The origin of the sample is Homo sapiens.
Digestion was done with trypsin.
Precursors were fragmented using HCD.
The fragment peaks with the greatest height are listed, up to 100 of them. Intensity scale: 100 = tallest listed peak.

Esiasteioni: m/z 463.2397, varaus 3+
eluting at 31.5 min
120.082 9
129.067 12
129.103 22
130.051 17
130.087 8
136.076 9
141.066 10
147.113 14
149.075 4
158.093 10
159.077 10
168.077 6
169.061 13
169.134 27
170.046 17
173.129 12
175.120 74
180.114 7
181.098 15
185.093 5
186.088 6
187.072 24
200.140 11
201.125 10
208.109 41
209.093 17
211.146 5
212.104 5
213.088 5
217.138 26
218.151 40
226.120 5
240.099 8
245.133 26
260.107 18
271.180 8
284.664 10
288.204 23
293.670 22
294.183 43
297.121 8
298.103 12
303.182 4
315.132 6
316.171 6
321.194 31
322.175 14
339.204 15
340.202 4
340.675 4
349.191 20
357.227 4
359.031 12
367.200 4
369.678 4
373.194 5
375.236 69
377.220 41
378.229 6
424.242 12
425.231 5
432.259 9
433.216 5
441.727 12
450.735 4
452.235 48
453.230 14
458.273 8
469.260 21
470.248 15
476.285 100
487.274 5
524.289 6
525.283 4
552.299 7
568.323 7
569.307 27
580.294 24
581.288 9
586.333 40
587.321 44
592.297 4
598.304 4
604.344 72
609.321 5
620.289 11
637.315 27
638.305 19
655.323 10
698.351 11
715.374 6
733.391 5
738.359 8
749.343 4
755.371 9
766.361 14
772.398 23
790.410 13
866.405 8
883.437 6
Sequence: QPLMQGEQTSIR, probability 0.99
Modified residues: none; Matched intensity: 61%; Protein: Kelch-like protein 34 (KLHL34, Q8N239); Protein positions: 265-276; Taxon: Homo sapiens; Neutral mass: 1386.697 Da; Residues whose order the peaks leave open: Q1-P2
Assigned peaks:
y4	476.29
y1	175.12
y5	604.34
y3	375.24
b4-H2O	452.24
y5-NH3	587.32
b2-H2O	208.11
y5-H2O	586.33
b3-H2O	321.19
b6-H2O	637.32
LM-CO internal	217.14
LM internal	245.13
GE internal	187.07
b5-H2O	580.29
y2	288.20
y7-H2O	772.40
y5-H2O(2+)	293.67
b6-NH3	638.31
MQ internal	260.11
b2-NH3	209.09
b4	470.25
b3	339.20
b3-NH3	322.18
b7-H2O	766.36
GE-H2O internal	169.06
y7	790.41
SI-CO internal	173.13
b6	655.32
SI internal	201.13
y1-NH3	158.09
GE-CO internal	159.08
y4-H2O	458.27
y2-NH3	271.18
QGE-H2O internal	297.12
y6-H2O	715.37
QGE internal	315.13
QG internal	186.09
PL internal	211.15
LMQ internal	373.19
y6	733.39
b2	226.12
y6(2+)	367.20
y3-H2O	357.23
y8-H2O(2+)	450.74
b5	598.30